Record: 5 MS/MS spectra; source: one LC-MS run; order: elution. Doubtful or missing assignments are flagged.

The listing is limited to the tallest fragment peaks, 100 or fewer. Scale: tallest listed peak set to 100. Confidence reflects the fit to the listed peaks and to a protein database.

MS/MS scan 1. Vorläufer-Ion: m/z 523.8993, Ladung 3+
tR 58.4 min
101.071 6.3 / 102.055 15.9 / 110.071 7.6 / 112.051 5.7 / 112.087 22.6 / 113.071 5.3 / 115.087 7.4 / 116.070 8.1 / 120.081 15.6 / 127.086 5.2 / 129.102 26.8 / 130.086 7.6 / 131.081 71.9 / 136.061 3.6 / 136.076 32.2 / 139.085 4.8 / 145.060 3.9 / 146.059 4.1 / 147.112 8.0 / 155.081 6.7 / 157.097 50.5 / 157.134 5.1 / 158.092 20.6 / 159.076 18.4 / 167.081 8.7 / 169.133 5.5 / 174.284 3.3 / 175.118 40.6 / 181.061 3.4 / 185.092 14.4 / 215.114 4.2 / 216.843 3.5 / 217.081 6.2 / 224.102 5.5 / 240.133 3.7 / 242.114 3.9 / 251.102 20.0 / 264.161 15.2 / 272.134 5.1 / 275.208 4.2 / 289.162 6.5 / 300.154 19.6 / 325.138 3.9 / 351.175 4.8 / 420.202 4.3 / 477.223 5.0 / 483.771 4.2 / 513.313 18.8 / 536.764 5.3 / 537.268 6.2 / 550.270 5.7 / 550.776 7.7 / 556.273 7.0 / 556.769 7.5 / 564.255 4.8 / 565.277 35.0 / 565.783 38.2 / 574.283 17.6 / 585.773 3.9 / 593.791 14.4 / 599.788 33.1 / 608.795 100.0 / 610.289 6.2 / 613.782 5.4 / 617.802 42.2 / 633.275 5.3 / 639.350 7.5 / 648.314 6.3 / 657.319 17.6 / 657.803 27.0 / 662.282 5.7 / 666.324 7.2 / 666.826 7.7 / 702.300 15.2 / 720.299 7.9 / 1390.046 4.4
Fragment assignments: 175.118 (y(1)), 289.162 (y(3)), 420.202 (y(4)), 477.223 (y(5)), 564.255 (y(6)), 159.076 (b(2)), 158.092 (y(1)-NH3), 215.114 (y(2)-NH3), 272.134 (y(3)-NH3), 633.275 (y(7)-H3PO4), 536.764 (y(11)-H3PO4++), 565.277 (y(12)-H3PO4++), 608.795 (y(13)-H3PO4++), 657.319 (y(14)-H3PO4++), 131.081 (a(2)), 224.102 (internal PSG-H2O), 242.114 (internal PSG), 112.087 (R-NH3 immonium), 537.268 (y(11)-H3PO4++ isotope), 565.783 (y(12)-H3PO4++ isotope)
Best candidate: SAPSGPVRSS[Phospho]SGMGGR (confidence 70%); SAPSGPVRS[Phospho]SSGMGGR (confidence 20%)
Positional isomers that this scan does not fully resolve.

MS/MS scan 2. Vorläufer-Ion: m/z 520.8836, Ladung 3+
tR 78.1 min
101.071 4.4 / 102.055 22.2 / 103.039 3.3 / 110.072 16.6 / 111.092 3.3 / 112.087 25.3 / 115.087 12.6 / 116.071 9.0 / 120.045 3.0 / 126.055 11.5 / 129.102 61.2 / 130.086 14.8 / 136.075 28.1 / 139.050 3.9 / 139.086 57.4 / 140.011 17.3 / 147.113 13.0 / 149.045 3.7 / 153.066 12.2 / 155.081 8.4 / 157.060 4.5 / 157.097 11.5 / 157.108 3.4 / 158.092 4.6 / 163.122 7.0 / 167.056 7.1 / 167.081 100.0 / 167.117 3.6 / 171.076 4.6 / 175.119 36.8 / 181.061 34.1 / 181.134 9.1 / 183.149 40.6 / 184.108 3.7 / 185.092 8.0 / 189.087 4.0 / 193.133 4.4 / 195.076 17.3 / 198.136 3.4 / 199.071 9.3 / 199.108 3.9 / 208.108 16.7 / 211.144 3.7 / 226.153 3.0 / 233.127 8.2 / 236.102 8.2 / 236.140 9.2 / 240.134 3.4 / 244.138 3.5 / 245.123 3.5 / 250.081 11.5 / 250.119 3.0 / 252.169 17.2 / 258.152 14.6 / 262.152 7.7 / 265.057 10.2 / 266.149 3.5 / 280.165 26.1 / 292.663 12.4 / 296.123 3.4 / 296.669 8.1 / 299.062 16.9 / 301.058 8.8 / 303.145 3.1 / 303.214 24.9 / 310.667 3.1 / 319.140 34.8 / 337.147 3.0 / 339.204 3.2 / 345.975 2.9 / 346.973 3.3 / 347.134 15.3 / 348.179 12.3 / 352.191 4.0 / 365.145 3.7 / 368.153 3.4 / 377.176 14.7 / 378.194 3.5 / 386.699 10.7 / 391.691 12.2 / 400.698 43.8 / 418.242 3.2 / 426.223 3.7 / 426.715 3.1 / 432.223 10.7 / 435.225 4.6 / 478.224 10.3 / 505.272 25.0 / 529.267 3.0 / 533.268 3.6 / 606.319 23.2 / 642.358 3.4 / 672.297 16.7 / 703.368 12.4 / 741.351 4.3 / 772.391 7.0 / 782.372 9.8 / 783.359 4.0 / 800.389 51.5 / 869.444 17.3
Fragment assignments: 147.113 (y(1)), 303.214 (y(2)), 418.242 (y(3)), 505.272 (y(4)), 606.319 (y(5)), 703.368 (y(6)), 352.191 (y(6)++), 129.102 (y(1)-H2O), 130.086 (y(1)-NH3), 772.391 (y(7)-H3PO4), 386.699 (y(7)-H3PO4++), 869.444 (y(8)-H3PO4), 435.225 (y(8)-H3PO4++), 199.071 (b(2)-H2O), 102.055 (a(1)), 189.087 (a(2)), 112.087 (R-NH3 immonium)
Best candidate: ESS[Phospho]PIPS[Phospho]PTSDRK (confidence 60%); ES[Phospho]SPIPS[Phospho]PTSDRK (confidence 40%)
Positional isomers that this scan does not fully resolve.

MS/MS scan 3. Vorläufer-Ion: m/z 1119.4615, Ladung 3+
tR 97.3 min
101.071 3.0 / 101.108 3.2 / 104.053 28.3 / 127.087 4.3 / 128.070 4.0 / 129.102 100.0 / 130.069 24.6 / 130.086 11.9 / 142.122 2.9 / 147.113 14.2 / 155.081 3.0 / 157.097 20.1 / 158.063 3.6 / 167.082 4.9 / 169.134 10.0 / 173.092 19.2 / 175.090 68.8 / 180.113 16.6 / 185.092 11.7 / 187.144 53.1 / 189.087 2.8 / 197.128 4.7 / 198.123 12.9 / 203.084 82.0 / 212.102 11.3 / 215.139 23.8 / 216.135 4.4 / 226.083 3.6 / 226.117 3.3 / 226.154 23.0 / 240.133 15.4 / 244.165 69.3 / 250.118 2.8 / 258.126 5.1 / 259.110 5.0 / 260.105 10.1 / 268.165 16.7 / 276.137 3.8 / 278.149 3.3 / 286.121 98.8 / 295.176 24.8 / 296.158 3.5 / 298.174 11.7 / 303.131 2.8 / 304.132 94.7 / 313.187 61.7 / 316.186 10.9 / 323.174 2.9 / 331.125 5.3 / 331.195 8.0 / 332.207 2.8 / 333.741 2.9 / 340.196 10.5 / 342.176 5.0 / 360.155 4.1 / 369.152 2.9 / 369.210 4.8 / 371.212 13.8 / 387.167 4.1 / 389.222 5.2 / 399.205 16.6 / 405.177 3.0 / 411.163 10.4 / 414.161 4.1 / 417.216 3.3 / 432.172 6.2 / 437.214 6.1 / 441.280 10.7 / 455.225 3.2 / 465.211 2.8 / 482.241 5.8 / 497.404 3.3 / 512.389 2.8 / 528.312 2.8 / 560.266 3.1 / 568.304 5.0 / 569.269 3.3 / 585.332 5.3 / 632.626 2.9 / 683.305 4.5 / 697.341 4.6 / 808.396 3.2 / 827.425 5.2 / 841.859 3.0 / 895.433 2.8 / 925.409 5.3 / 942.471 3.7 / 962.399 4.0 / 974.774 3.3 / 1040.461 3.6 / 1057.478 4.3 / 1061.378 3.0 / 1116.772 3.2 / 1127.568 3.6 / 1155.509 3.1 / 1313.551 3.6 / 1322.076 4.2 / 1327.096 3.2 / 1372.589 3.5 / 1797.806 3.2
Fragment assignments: 147.113 (y(1)), 244.165 (y(2)), 411.163 (y(3)), 683.305 (y(6)), 925.409 (y(8)), 203.084 (b(2)), 304.132 (b(3)), 417.216 (b(4)), 129.102 (y(1)-H2O), 130.086 (y(1)-NH3), 226.154 (y(2)-H2O), 313.187 (y(3)-H3PO4), 157.097 (y(3)-H3PO4++), 441.280 (y(4)-H3PO4), 528.312 (y(5)-H3PO4), 585.332 (y(6)-H3PO4), 286.121 (b(3)-H2O), 399.205 (b(4)-H2O), 175.090 (a(2)), 276.137 (a(3)), 389.222 (a(4)), 155.081 (internal AT-H2O), 173.092 (internal AT), 187.144 (internal TL-CO), 197.128 (internal TL-H2O), 198.123 (internal SK-H2O), 212.102 (internal PN), 215.139 (internal TL), 216.135 (internal SK), 298.174 (internal TLT-H2O), 316.186 (internal TLT), 340.196 (internal KPN), 455.225 (internal PNKD), 568.304 (internal PNKDL), 101.071 (Q immonium), 101.108 (K immonium), 104.053 (M immonium)
Best candidate: MATLTS[Phospho]GGEKPNKDLESC[Carbamidomethyl]SDDDNQGSKS[Phospho]PK (confidence 45%); MATLT[Phospho]SGGEKPNKDLESC[Carbamidomethyl]SDDDNQGSKS[Phospho]PK (confidence 25%); MATLTSGGEKPNKDLES[Phospho]C[Carbamidomethyl]SDDDNQGSKS[Phospho]PK (confidence 10%); MATLTSGGEKPNKDLESC[Carbamidomethyl]S[Phospho]DDDNQGSKS[Phospho]PK (confidence 10%)
Positional isomers that this scan does not fully resolve.

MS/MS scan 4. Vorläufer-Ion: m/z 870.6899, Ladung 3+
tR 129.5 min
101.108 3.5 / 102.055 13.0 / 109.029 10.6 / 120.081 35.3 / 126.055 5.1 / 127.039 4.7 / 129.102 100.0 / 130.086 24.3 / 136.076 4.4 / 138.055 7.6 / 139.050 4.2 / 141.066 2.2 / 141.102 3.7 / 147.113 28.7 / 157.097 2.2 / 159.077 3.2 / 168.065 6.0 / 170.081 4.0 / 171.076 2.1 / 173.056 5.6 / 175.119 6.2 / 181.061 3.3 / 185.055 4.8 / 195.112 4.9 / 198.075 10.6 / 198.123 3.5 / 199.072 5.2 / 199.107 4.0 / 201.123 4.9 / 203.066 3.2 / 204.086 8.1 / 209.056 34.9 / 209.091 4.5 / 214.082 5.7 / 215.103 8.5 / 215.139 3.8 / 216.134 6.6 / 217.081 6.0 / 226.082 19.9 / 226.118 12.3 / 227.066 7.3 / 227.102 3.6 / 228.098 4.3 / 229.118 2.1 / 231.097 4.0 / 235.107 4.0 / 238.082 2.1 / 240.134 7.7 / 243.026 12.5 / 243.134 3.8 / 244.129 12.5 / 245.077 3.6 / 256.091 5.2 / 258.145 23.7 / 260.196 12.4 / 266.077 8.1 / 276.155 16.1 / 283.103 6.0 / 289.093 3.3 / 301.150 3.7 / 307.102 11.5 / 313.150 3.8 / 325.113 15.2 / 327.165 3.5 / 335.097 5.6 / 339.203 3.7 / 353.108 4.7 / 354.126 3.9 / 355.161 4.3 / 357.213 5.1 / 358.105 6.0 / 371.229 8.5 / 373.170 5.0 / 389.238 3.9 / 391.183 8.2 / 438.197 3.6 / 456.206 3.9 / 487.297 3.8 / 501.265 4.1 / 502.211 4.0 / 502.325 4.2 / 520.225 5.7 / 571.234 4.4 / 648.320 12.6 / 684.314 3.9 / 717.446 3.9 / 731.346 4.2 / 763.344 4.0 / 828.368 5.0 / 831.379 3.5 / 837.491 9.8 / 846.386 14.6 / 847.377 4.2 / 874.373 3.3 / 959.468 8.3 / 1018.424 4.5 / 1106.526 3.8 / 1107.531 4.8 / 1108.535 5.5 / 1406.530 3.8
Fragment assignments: 147.113 (y(1)), 276.155 (y(2)), 391.183 (y(3)), 520.225 (y(4)), 648.320 (y(5)), 763.344 (y(6)), 244.129 (b(2)), 357.213 (b(3)), 501.265 (b(5)), 731.346 (b(7)), 846.386 (b(8)), 1018.424 (b(10)), 129.102 (y(1)-H2O), 130.086 (y(1)-NH3), 258.145 (y(2)-H2O), 373.170 (y(3)-H2O), 502.211 (y(4)-H2O), 959.468 (y(8)-H3PO4), 1106.526 (y(9)-H3PO4), 226.118 (b(2)-H2O), 227.102 (b(2)-NH3), 339.203 (b(3)-H2O), 199.107 (b(4)-NH3++), 828.368 (b(8)-H2O), 101.108 (a(1)), 216.134 (a(2)), 102.055 (E immonium), 120.081 (F immonium), 1107.531 (y(9)-H3PO4 isotope), 1108.535 (y(9)-H3PO4 2nd isotope)
Best candidate: KDLGSTEDGDGTDDFLT[Phospho]DKEDEK (confidence 95%)
PTMs: phosphorylation on T17
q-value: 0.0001

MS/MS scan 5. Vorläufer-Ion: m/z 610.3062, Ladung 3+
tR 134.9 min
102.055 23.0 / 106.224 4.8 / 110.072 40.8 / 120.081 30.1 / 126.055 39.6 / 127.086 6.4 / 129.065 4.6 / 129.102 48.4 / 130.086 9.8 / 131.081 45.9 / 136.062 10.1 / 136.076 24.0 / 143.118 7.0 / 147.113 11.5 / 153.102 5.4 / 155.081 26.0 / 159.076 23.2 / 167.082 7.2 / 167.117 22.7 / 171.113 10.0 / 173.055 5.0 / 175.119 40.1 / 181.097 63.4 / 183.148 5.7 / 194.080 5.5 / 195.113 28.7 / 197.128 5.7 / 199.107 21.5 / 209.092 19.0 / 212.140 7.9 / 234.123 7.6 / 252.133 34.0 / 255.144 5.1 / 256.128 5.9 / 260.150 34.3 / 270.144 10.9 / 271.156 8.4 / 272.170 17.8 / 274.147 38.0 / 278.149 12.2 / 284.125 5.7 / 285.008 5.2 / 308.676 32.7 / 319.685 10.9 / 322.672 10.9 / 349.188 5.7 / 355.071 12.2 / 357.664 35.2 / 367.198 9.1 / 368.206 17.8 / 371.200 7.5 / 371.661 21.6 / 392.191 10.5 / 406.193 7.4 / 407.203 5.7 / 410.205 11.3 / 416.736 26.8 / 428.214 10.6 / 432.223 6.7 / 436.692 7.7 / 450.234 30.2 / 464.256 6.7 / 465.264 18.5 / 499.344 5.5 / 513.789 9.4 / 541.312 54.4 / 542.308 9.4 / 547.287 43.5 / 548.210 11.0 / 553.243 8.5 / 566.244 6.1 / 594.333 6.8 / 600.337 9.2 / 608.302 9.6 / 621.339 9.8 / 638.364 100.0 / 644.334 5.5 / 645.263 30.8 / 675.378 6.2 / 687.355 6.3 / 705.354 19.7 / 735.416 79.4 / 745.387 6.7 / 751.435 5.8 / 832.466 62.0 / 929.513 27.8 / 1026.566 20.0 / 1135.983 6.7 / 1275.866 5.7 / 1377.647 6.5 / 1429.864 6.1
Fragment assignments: 175.119 (y(1)), 272.170 (y(2)), 541.312 (y(5)), 271.156 (y(5)++), 638.364 (y(6)), 319.685 (y(6)++), 735.416 (y(7)), 368.206 (y(7)++), 832.466 (y(8)), 416.736 (y(8)++), 929.513 (y(9)), 465.264 (y(9)++), 1026.566 (y(10)), 513.789 (y(10)++), 159.076 (b(2)), 256.128 (b(3)), 428.214 (b(5)), 255.144 (y(2)-NH3), 621.339 (y(6)-NH3), 410.205 (b(5)-H2O), 608.302 (b(7)-H3PO4), 705.354 (b(8)-H3PO4), 131.081 (a(2)), 252.133 (internal APT-H2O), 270.144 (internal APT), 367.198 (internal PTAP), 548.210 (internal PTAPT[Phospho]), 645.263 (internal PTAPT[Phospho]P)
Best candidate: SAPTAPT[Phospho]PPPPPPPATPR (confidence 95%); SAPT[Phospho]APTPPPPPPPATPR (confidence 5%)
Positional isomers that this scan does not fully resolve.
PTMs: phosphorylation on T7
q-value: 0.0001

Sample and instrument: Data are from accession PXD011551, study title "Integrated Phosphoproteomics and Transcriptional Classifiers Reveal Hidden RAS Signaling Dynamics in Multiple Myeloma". The sample was prepared from Homo sapiens. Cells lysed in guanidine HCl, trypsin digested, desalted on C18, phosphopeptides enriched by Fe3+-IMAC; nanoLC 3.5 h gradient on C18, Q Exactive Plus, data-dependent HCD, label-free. Conditions of this sample: health: multiple myeloma; strain: MM.1S; extract: phosphopeptide enrichment (Fe3+-IMAC). Proteins were proteolysed with trypsin. Instrument and fragmentation method: Q Exactive Plus, HCD.